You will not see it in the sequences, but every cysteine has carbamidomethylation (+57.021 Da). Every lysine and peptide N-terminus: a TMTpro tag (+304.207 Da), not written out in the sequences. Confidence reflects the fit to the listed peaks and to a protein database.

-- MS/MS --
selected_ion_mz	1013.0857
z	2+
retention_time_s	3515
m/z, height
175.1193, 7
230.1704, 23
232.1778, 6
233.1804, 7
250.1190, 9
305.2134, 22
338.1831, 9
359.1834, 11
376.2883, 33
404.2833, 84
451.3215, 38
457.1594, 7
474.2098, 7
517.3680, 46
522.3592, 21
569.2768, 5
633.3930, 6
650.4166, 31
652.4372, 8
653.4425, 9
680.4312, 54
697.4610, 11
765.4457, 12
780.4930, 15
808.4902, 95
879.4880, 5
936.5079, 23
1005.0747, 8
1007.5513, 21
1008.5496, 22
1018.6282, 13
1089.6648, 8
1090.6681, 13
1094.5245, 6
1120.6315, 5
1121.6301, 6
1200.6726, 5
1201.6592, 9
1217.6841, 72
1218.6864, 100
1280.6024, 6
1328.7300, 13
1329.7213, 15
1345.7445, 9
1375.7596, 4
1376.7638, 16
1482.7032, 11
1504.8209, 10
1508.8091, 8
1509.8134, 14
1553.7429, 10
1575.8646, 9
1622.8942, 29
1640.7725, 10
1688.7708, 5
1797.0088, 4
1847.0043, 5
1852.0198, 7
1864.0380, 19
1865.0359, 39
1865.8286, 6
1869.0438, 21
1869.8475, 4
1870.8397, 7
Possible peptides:
1) VLYQPLAGNDQAK, probability 99%
Mods: only the fixed ones | Theoretical neutral mass: 2024.1552 Da | Precursor mass error: +0.8 ppm | Explained intensity: 66% | Bond coverage: 12 of 12 | Species: Mus musculus | Neutral mass: 2024.157 Da | Termini: one end was not made by the enzyme
Annotated peaks: y1+ = 451.3215, y2+ = 522.3592, y3+ = 650.4166, y4+ = 765.4457, y5+ = 879.4880, y6+ = 936.5079, y7+ = 1007.5513, y8+ = 1120.6315, y9+ = 1217.6841, y10+ = 1345.7445, y11+ = 1508.8091, b1+ = 404.2833, b2+ = 517.3680, b3+ = 680.4312, b4+ = 808.4902, b6+ = 1018.6282, b7+ = 1089.6648, b10+ = 1375.7596, y3-NH3+ = 633.3930, a1+ = 376.2883, a3+ = 652.4372, a4+ = 780.4930, intact tag = 305.2134, y7+ M+1 = 1008.5496, y8+ M+1 = 1121.6301, y9+ M+1 = 1218.6864, y11+ M+1 = 1509.8134

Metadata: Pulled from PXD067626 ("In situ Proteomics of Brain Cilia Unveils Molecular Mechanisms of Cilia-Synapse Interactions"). The sample was prepared from Mus musculus. Sample conditions: extract: streptavidin-enriched biotinylated proteins; fraction: fraction 7. Cleavage enzyme: trypsin. Frag. method: HCD.